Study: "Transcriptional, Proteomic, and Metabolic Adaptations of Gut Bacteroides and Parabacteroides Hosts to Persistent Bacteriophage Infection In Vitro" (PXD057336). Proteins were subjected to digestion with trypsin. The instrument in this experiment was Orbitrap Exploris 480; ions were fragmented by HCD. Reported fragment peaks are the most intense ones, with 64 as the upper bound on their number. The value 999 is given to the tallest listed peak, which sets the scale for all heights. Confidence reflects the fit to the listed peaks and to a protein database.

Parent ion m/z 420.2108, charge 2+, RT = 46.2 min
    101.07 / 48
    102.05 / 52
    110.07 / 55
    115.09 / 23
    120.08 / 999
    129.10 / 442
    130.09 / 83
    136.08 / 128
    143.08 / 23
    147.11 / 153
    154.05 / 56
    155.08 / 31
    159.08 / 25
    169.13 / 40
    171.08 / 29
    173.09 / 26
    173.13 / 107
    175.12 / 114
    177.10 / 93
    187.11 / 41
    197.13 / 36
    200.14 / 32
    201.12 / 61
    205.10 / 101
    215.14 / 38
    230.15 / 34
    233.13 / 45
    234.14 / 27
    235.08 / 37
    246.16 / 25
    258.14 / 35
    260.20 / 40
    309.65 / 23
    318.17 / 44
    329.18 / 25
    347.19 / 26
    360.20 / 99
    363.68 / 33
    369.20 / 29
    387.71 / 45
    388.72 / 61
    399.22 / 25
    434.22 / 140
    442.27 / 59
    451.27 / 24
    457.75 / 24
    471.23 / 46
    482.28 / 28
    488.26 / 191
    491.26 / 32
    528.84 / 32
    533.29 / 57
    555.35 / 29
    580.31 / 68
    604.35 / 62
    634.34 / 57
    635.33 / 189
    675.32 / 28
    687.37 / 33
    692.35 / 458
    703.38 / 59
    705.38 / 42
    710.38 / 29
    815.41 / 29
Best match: FGFQNAR [firm]
Modified residues: none; Formula: C38H54N12O10; Mass error: -1.8 ppm; Bonds covered: 6 of 6; Neutral mass: 838.407 Da
Assignments: 120.08 is imm. F | 692.35 is y6 | 488.26 is y4 | 635.33 is y5 | 175.12 is y1 | 205.10 is b2 | 360.20 is y3 | 177.10 is a2 | 101.07 is imm. Q | 471.23 is y4-NH3 | 318.17 is y5(2+) | 675.32 is y6-NH3 | 246.16 is y2 | 309.65 is y5-NH3(2+)
Probable co-eluting peptide: AKEIIATVSAEK (3+, m/z 420.58): 147.11 is y1 | 200.14 is b2 | 329.18 is b3 | 347.19 is y3 | 434.22 is y4 | 442.27 is b4 | 533.29 is y5 | 555.35 is b5 | 634.34 is y6 | 705.38 is y7